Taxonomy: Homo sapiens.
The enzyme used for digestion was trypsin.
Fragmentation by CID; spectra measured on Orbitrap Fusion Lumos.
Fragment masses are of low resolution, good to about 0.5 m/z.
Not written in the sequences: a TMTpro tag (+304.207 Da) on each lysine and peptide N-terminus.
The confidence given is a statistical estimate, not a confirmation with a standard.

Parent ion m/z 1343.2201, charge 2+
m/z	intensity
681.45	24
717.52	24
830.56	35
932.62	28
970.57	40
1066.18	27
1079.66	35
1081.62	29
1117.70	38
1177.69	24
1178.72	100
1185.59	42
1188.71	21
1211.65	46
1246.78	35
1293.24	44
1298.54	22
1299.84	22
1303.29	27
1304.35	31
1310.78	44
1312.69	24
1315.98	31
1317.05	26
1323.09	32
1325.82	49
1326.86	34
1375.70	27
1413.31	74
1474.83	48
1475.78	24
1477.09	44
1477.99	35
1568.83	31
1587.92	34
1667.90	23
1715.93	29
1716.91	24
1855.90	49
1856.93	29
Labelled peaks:
681.45: y3
717.52: b4
830.56: b5
970.57: y6
1081.62: y7-NH3
1117.70: b8
1211.65: y8
1246.78: b9
1310.78: y9
1375.70: b10
1474.83: b11
1475.78: b11 M+1
1568.83: y11
1587.92: b12
1667.90: y12
1715.93: b13
1716.91: b13 M+1
1855.90: y14
1856.93: y14 M+1
Top candidate: NALNIGMVEEVLQSSDETK [99%]
Molecular formula: C102[13C]14H195N25[15N]4O40S
Theoretical neutral mass: 2684.4188 Da
Precursor mass error: +2.6 ppm
Matched intensity: 45%
Cleavages seen: 10 of 18
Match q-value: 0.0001
Residues the ladder does not order: N1-N4, G6-M7, S14-D16, E17-K19